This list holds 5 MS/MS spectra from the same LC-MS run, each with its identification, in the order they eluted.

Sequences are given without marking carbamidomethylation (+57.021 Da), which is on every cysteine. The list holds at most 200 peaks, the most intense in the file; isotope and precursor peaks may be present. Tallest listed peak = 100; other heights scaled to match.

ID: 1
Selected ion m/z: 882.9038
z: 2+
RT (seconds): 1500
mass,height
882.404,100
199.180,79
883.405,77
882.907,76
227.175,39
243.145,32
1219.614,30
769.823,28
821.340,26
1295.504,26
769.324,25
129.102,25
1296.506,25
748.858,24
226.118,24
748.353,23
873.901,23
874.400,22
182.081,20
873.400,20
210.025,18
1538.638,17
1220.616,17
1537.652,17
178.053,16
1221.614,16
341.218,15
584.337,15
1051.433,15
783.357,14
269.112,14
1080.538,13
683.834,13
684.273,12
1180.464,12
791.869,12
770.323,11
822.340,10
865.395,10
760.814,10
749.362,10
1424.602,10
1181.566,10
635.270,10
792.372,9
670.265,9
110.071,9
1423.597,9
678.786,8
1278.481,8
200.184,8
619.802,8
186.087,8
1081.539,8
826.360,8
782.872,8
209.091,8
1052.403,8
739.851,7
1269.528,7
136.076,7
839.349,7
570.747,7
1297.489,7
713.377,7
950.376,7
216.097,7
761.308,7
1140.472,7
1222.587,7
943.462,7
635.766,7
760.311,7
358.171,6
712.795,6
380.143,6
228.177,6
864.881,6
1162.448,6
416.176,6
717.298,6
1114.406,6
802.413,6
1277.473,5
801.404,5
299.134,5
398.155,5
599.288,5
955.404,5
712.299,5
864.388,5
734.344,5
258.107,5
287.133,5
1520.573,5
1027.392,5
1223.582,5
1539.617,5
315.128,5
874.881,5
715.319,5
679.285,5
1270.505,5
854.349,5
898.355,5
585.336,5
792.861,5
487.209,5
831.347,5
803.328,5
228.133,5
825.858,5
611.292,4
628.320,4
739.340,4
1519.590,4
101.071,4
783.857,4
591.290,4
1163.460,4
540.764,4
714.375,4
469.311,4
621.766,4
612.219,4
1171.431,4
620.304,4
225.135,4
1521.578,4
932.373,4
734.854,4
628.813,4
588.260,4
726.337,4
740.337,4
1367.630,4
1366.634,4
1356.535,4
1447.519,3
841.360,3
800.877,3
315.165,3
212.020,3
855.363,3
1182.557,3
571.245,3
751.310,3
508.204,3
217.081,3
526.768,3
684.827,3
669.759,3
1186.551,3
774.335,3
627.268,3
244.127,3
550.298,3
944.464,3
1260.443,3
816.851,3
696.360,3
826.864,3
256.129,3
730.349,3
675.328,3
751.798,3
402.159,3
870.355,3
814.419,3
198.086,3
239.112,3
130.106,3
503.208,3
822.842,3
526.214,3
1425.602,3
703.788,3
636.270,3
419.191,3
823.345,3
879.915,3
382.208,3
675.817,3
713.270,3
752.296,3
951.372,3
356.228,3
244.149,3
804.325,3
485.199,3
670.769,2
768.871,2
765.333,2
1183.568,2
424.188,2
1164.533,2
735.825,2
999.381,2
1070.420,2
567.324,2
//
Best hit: LINKDETEHTGQESY via the M+1 peak (99%)
Mods: none; Formula: C74H114N20O30
Peak identities:
182.081 y1
269.112 y2
398.155 y3
526.214 y4
684.273 y6
821.340 y7
950.376 y8
1051.433 y9
1180.464 y10
1295.504 y11
1423.597 y12
712.299 y12(2+)
1537.652 y13
769.324 y13(2+)
825.858 y14(2+)
227.175 b2
341.218 b3
469.311 b4
584.337 b5
713.377 b6
814.419 b7
943.462 b8
1080.538 b9
540.764 b9(2+)
1181.566 b10
591.290 b10(2+)
619.802 b11(2+)
1366.634 b12
683.834 b12(2+)
748.353 b13(2+)
791.869 b14(2+)
380.143 y3-18
508.204 y4-18
803.328 y7-18
932.373 y8-18
1162.448 y10-18
1277.473 y11-18
1278.481 y11-17
703.788 y12-17(2+)
760.311 y13-18(2+)
760.814 y13-17(2+)
816.851 y14-18(2+)
696.360 b6-17
1164.533 b10-17
611.292 b11-17(2+)
675.328 b12-17(2+)
739.340 b13-18(2+)
739.851 b13-17(2+)
782.872 b14-18(2+)
783.357 b14-17(2+)
199.180 a2
873.400 prec-18(2+)
873.901 prec-17(2+)
882.404 prec(2+)
186.087 int(GQ)
217.081 int(ES)
228.133 int(IN)
239.112 int(HT)
243.145 int(NK)
244.127 int(KD)
258.107 int(QE)
287.133 int(TGQ)
315.128 int(GQE)
356.228 int(INK)
358.171 int(NKD)
402.159 int(GQES)
416.176 int(TGQE)
101.071 Q immonium
110.071 H immonium
136.076 Y immonium
200.184 a2 M+1
228.177 b2 M+1
244.149 int(NK) M+1
585.336 b5 M+1
620.304 b11(2+) M+1
712.795 y12(2+) M+1
714.375 b6 M+1
748.858 b13(2+) M+1
749.362 b13(2+) M+2
769.823 y13(2+) M+1
770.323 y13(2+) M+2
783.857 b14-17(2+) M+1
792.372 b14(2+) M+1
804.325 y7-18 M+1
822.340 y7 M+1
823.345 y7 M+2
826.360 y14(2+) M+1
826.864 y14(2+) M+2
874.400 prec-17(2+) M+1
882.907 prec(2+) M+1
883.405 prec(2+) M+2
944.464 b8 M+1
951.372 y8 M+1
1081.539 b9 M+1
1163.460 y10-18 M+1
1296.506 y11 M+1
1367.630 b12 M+1
1424.602 y12 M+1
1425.602 y12 M+2

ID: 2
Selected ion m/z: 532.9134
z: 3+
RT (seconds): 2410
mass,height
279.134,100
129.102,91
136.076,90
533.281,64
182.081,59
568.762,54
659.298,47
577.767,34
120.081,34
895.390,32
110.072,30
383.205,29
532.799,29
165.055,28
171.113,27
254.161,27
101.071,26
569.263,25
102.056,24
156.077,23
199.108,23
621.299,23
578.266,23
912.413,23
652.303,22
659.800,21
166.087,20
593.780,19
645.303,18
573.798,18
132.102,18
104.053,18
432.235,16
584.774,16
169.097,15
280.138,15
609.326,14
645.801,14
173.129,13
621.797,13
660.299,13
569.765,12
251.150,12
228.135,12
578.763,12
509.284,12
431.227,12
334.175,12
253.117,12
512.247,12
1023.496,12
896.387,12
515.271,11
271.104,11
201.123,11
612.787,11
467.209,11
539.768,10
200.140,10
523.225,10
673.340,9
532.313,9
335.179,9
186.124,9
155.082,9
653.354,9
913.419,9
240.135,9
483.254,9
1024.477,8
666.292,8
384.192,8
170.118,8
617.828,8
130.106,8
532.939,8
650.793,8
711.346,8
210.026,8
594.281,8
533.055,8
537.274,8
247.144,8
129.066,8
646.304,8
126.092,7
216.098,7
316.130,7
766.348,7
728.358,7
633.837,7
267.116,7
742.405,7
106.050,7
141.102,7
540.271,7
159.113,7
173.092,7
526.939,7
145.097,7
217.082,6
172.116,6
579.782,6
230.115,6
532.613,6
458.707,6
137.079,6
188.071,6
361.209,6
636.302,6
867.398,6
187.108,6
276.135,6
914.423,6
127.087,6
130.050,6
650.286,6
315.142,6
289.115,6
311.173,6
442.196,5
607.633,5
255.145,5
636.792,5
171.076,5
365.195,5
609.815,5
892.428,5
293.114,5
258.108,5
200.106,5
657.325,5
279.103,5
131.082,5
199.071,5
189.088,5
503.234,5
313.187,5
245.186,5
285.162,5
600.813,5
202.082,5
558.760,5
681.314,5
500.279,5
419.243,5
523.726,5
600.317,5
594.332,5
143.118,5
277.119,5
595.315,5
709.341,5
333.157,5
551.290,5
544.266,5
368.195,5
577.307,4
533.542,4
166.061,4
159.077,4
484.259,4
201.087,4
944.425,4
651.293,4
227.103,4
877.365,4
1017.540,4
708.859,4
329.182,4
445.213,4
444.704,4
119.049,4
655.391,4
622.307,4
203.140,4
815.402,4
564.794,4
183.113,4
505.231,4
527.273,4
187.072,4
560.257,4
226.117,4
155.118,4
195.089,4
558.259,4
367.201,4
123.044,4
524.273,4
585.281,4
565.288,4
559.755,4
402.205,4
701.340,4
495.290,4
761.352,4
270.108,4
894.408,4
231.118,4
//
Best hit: RPEPGDGGEKMYPY via the M+1 peak (99%)
Mods: none; Formula: C70H102N18O23S
Peak identities:
182.081 y1
279.134 y2
442.196 y3
701.340 y5
944.425 y8
254.161 b2
383.205 b3
537.274 b5
652.303 b6
766.348 b8
895.390 b9
512.247 b10(2+)
577.767 b11(2+)
659.298 b12(2+)
365.195 b3-18
568.762 b11-18(2+)
509.284 a5
867.398 a9
270.108 int(PGD)
102.056 E immonium
104.053 M immonium
136.076 Y immonium
137.079 Y immonium M+1
280.138 y2 M+1
569.263 b11-18(2+) M+1
569.765 b11-18(2+) M+2
578.266 b11(2+) M+1
578.763 b11(2+) M+2
659.800 b12(2+) M+1
660.299 b12(2+) M+2
896.387 b9 M+1

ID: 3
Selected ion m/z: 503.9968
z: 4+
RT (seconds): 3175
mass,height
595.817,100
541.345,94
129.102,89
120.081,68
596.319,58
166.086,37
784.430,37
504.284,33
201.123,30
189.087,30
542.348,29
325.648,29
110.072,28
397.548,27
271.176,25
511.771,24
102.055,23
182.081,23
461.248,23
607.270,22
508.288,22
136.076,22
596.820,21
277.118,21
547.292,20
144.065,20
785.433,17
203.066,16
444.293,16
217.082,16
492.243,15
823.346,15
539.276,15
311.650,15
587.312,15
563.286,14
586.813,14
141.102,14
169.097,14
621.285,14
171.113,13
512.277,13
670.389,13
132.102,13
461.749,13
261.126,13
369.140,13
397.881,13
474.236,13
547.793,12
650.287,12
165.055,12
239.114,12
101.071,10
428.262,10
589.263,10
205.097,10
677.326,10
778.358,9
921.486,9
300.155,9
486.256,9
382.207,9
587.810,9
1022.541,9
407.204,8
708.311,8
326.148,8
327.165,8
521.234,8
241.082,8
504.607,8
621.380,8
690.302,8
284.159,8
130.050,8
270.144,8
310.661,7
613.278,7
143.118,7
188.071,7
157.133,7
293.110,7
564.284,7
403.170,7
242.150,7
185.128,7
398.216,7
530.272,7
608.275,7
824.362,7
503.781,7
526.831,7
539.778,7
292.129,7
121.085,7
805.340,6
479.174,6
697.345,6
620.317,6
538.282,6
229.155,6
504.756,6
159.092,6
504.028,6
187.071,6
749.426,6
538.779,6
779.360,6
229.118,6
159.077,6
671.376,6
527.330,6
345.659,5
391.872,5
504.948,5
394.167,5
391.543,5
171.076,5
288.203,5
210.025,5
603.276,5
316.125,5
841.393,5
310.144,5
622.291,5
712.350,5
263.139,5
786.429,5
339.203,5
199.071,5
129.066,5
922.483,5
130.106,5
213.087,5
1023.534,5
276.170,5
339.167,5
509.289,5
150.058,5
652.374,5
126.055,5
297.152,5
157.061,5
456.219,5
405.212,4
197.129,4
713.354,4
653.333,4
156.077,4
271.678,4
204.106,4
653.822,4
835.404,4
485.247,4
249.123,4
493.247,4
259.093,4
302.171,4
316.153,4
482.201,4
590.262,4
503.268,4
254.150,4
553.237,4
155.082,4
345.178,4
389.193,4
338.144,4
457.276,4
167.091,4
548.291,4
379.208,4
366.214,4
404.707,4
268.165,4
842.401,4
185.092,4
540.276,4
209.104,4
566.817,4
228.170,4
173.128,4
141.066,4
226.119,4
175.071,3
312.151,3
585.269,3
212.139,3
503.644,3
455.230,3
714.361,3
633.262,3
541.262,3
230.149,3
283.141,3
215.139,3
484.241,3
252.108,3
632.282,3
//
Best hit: N(+0.98)TKFESDPATHNEPGVRL (99%)
Mods: deamidation on N1; Formula: C86H133N25O31
Peak identities:
132.102 y1
288.203 y2
444.293 y4
541.345 y5
271.176 y5(2+)
670.389 y6
784.430 y7
921.486 y8
461.248 y8(2+)
1022.541 y9
511.771 y9(2+)
547.292 y10(2+)
595.817 y11(2+)
397.548 y11(3+)
653.333 y12(2+)
217.082 b2
345.178 b3
492.243 b4
621.285 b5
823.346 b7
652.374 y6-18
538.282 y10-18(2+)
586.813 y11-18(2+)
199.071 b2-18
327.165 b3-18
474.236 b4-18
603.276 b5-18
690.302 b6-18
345.659 b6-18(2+)
805.340 b7-18
403.170 b7-18(2+)
189.087 a2
141.102 int(PA-28)
155.082 int(PG)
169.097 int(PA)
175.071 int(SD-28)
185.092 int(DP-28)
203.066 int(SD)
212.139 int(TK-18)
213.087 int(DP)
230.149 int(TK)
239.114 int(TH)
249.123 int(FE-28)
252.108 int(HN)
254.150 int(PGV)
270.144 int(PAT)
276.170 int(KF)
277.118 int(FE)
405.212 int(KFE)
407.204 int(PATH)
479.174 int(FESD)
482.201 int(THNE)
650.287 int(PATHNE)
102.055 E immonium
110.072 H immonium
120.081 F immonium
121.085 F immonium M+1
271.678 y5(2+) M+1
397.881 y11(3+) M+1
398.216 y11(3+) M+2
461.749 y8(2+) M+1
493.247 b4 M+1
512.277 y9(2+) M+1
538.779 y10-18(2+) M+1
542.348 y5 M+1
547.793 y10(2+) M+1
548.291 y10(2+) M+2
587.312 y11-18(2+) M+1
587.810 y11-18(2+) M+2
596.319 y11(2+) M+1
596.820 y11(2+) M+2
622.291 b5 M+1
785.433 y7 M+1
786.429 y7 M+2
922.483 y8 M+1

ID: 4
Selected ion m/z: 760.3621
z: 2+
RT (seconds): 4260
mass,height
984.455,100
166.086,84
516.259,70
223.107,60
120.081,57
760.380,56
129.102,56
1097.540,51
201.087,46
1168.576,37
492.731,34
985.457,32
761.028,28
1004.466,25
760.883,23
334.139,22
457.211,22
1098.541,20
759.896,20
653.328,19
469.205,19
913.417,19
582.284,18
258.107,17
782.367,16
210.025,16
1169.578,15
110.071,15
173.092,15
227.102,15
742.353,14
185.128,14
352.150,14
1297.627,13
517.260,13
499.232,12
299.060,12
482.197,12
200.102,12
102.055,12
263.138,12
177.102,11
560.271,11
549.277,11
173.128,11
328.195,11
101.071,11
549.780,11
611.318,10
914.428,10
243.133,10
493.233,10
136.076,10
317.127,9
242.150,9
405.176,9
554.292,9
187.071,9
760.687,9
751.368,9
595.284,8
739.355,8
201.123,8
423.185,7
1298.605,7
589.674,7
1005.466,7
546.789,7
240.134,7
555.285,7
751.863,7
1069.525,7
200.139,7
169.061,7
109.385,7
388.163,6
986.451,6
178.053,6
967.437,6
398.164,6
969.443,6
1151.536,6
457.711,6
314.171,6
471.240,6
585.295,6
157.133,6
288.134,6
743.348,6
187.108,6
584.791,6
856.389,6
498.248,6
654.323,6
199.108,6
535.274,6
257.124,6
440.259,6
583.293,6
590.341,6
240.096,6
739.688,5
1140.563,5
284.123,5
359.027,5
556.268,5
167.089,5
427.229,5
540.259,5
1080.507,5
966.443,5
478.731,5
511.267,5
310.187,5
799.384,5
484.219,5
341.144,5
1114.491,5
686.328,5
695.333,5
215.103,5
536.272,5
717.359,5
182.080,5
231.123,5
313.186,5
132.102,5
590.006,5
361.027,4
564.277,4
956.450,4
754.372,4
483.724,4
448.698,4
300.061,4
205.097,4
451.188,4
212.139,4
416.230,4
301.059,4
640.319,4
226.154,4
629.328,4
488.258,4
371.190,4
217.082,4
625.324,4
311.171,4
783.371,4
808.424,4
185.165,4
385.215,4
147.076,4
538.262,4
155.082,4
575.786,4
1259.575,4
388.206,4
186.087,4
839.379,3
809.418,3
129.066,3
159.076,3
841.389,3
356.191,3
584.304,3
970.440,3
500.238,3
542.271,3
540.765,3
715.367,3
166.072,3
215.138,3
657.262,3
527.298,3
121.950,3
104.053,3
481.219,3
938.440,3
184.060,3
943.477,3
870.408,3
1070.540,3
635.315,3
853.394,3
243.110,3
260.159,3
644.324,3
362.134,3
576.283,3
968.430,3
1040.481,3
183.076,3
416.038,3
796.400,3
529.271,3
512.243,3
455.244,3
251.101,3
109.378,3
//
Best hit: KAQGMPEGGGALAEGF (99%)
Mods: none; Formula: C65H102N18O22S
Peak identities:
166.086 y1
223.107 y2
352.150 y3
423.185 y4
1004.466 y11
200.139 b2
328.195 b3
385.215 b4
516.259 b5
742.353 b7
856.389 b9
913.417 b10
457.211 b10(2+)
984.455 b11
492.731 b11(2+)
1097.540 b12
549.277 b12(2+)
1168.576 b13
584.791 b13(2+)
1297.627 b14
205.097 y2-18
334.139 y3-18
405.176 y4-18
310.187 b3-18
311.171 b3-17
498.248 b5-18
499.232 b5-17
448.698 b10-17(2+)
966.443 b11-18
967.437 b11-17
483.724 b11-18(2+)
484.219 b11-17(2+)
1080.507 b12-17
575.786 b13-18(2+)
129.066 int(GA)
157.133 int(AL-28)
159.076 int(EG-28)
169.061 int(EG-18)
173.092 int(AE-28)
183.076 int(AE-18)
185.128 int(AL)
186.087 int(QG)
187.071 int(EG)
199.108 int(PE-28)
200.102 int(AQ)
201.087 int(AE)
227.102 int(PE)
240.096 int(AEG-18)
242.150 int(GAL)
243.110 int(GGGA)
257.124 int(AQG)
258.107 int(AEG)
284.123 int(PEG)
313.186 int(GALA)
314.171 int(LAE)
317.127 int(QGM)
341.144 int(PEGG)
371.190 int(LAEG)
388.163 int(AQGM)
398.164 int(PEGGG)
469.205 int(PEGGGA)
101.071 Q immonium
102.055 E immonium
104.053 M immonium
120.081 F immonium
167.089 y1 M+1
457.711 b10(2+) M+1
493.233 b11(2+) M+1
500.238 b5-17 M+1
517.260 b5 M+1
549.780 b12(2+) M+1
576.283 b13-18(2+) M+1
585.295 b13(2+) M+1
914.428 b10 M+1
985.457 b11 M+1
1005.466 y11 M+1
1098.541 b12 M+1
1169.578 b13 M+1

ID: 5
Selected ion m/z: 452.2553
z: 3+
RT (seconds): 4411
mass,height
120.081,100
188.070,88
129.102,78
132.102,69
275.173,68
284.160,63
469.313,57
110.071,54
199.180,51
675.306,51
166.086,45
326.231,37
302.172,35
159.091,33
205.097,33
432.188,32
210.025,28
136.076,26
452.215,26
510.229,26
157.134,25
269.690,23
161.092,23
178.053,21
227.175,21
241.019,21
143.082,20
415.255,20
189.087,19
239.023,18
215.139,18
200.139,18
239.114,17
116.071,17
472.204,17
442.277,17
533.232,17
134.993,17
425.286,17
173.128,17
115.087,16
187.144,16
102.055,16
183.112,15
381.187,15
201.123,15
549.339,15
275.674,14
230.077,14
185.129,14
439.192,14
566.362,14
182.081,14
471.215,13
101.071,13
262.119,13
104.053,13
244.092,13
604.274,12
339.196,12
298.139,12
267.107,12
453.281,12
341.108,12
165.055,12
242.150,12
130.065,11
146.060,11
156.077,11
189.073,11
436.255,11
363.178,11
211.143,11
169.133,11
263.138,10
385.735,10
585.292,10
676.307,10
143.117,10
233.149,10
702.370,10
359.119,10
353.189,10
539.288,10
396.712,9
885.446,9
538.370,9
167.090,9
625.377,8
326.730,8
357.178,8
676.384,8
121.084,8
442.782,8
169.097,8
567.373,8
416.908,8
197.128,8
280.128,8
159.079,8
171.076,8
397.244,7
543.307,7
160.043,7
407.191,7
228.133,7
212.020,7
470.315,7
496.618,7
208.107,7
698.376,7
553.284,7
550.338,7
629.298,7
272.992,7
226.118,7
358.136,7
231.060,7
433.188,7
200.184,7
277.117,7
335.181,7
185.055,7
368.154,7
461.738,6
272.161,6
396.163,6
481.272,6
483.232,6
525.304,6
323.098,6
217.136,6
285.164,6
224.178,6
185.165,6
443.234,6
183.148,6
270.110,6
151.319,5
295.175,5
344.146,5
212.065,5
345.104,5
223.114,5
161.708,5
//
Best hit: LIKNPLAATHEF via the M+1 peak (99%)
Mods: none; Formula: C63H100N16O17
Peak identities:
166.086 y1
432.188 y3
533.232 y4
604.274 y5
675.306 y6
885.446 y8
443.234 y8(2+)
227.175 b2
469.313 b4
566.362 b5
277.117 y2-18
169.133 b3-18(2+)
549.339 b5-17
275.173 b5-17(2+)
199.180 a2
538.370 a5
368.154 int(THE)
381.187 int(AATH)
439.192 int(ATHE)
453.281 int(IKNP)
102.055 E immonium
110.071 H immonium
120.081 F immonium
121.084 F immonium M+1
167.090 y1 M+1
200.184 a2 M+1
275.674 b5-17(2+) M+1
433.188 y3 M+1
470.315 b4 M+1
550.338 b5-17 M+1
676.307 y6 M+1

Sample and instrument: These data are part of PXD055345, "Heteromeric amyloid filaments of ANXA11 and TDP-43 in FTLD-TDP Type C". Taxon: Homo sapiens. Recorded for this sample: material: prefrontal cortex, sarkosyl-insoluble filament extract; clinical group: FTLD-TDP type C; extract: sarkosyl-insoluble, chymotrypsin digest; fraction: 1. Proteins were cut into peptides with chymotrypsin. Tandem mass spectra were obtained on Q Exactive Plus by means of HCD fragmentation.